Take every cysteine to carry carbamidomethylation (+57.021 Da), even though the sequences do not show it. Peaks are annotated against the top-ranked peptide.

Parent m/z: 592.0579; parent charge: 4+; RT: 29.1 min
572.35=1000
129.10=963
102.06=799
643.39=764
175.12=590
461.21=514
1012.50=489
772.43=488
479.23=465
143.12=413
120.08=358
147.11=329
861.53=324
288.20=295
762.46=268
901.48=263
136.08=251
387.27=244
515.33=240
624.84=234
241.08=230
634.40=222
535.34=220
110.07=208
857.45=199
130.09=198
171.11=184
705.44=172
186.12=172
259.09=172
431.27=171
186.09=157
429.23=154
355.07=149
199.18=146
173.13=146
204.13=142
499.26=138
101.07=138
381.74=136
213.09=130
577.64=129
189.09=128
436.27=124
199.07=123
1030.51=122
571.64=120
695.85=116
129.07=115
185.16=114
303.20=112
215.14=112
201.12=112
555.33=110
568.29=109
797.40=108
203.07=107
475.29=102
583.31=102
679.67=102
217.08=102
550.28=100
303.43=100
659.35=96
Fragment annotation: 175.12 is y1 +R, 288.20 is y2 +L, 387.27 is y3 +V, 515.33 is y4 +Q, 572.35 is y5 +G, 643.39 is y6 +A, 772.43 is y7 +E, 901.48 is y8 +E, 1030.51 is y9 +E, 186.12 is b2 +KG, 436.27 is b4 +HL, 535.34 is b5 +V, 634.40 is b6 +V, 705.44 is b7 +A, 762.46 is b8 +G, 381.74 is b8++, 861.53 is b9 +V, 431.27 is b9++, 624.84 is b13++, 797.40 is b16++ +SEE, 555.33 is y5-NH3, 1012.50 is y9-H2O, 659.35 is b14-H2O++, 129.07 is AG internal, 143.12 is VA-CO internal, 171.11 is VA internal, 186.09 is QG internal, 189.09 is SE-CO internal, 199.07 is SE-H2O internal, 203.07 is SD internal, 217.08 is SE internal, 241.08 is EE-H2O internal, 259.09 is EE internal, 101.07 is immonium Q, 102.06 is immonium E, 110.07 is immonium H
Assignment: KGHLVVAGVSDQGSEEEAGQVLR (99%)
Modified residues: none
Formula: C99H165N31O36
Theoretical neutral mass: 2364.2034 Da
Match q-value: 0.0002
Observed mass: 2364.202 Da
Order taken from the database: K1-G2, H3-L4, S10-G13

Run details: Proteins were cut into peptides with trypsin. The measurements were made on Q Exactive HF-X.